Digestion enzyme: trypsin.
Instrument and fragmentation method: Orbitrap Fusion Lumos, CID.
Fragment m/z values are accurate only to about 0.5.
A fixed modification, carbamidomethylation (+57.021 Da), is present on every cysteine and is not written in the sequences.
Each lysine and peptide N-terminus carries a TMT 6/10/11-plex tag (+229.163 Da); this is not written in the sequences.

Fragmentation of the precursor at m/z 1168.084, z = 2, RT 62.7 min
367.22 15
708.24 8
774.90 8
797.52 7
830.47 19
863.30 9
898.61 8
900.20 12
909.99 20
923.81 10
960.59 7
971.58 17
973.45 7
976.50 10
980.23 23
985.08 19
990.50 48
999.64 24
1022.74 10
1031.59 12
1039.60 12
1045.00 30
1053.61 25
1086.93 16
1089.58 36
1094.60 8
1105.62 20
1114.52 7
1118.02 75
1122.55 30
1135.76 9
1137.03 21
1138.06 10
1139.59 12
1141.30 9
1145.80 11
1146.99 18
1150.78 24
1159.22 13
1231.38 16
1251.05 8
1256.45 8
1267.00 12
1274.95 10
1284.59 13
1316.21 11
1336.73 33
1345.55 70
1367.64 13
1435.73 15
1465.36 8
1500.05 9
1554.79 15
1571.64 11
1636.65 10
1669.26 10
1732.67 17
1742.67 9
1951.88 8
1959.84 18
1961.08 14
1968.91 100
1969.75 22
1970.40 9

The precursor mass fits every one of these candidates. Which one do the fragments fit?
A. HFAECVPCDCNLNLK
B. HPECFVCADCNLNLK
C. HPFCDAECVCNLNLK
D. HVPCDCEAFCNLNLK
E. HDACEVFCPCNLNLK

B. b and y ions matched in the spectrum: 12 for A, 17 for B, 13 for C, 11 for D and 10 for E.

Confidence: very strong
Peak annotations: {"367.22": "b1", "830.47": "y5", "971.58": "a6 or b14-H2O++", "973.45": "y6-NH3", "985.08": "y14++", "990.50": "y6", "999.64": "b6", "1105.62": "y7", "1159.22": "parent-H2O++", "1336.73": "y9", "1345.55": "b9", "1435.73": "y10", "1732.67": "b12", "1742.67": "y12", "1951.88": "y14-NH3", "1959.84": "b14", "1968.91": "y14", "1969.75": "y14 M+1"}